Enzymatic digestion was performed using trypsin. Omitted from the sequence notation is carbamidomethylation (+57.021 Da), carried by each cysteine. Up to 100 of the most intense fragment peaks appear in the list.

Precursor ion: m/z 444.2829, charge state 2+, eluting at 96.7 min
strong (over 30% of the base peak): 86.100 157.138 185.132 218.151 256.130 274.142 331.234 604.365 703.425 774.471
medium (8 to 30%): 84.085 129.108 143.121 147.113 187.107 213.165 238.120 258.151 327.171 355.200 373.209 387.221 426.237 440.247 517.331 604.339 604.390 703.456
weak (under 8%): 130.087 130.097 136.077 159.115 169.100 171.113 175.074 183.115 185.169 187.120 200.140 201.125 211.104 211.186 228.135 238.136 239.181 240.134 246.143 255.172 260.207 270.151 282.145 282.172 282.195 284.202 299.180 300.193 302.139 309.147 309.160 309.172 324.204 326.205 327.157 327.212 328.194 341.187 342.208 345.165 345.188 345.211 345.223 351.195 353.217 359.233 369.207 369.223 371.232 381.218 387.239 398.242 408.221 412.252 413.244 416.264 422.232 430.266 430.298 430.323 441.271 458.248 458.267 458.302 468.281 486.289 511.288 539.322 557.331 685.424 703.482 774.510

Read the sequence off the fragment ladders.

For the precursor at m/z 444.2829 in charge state 2+, the neutral mass is 886.551 Da.

Take water plus a proton (19.018) as the start and read the y series from the C-terminus:
y1 147.113: +128.095 = K
y2 218.151: +71.038 = A
y3 331.234: +113.083 = L/I
y4 430.298: +99.064 = V
y5 517.331: +87.033 = S
y6 604.365: +87.034 = S
y7 703.425: +99.060 = V
y8 774.471: +71.046 = A
From the final y ion to the full peptide (MH+): 113.09 = L/I

From the N-terminus, the b series, with one proton (1.007) as its origin:
b 284.202: +283.195 = a stretch that the mass alone does not identify
b 371.232: +87.030 = S
b 458.267: +87.035 = S
b 557.331: +99.064 = V
Difference between MH+ less water and the last b ion: 312.22 = a gap consistent with R + R

This spectrum was matched to LAVSSVLAK, which has a computed mass of 886.549 Da. These steps cannot tell L from I.

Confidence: 99%
Fragment annotation:
130.087: y1-NH3
147.113: y1
200.140: y2-H2O
201.125: y2-NH3
218.151: y2
284.202: b3
300.193: internal SVL
331.234: y3
353.217: b4-H2O
371.232: b4
373.209: internal VSSV
387.221: internal SSVL
430.266: a5
430.298: y4
440.247: b5-H2O
458.267: b5
517.331: y5
539.322: b6-H2O
557.331: b6
604.365: y6
685.424: y7-H2O
703.425: y7
774.471: y8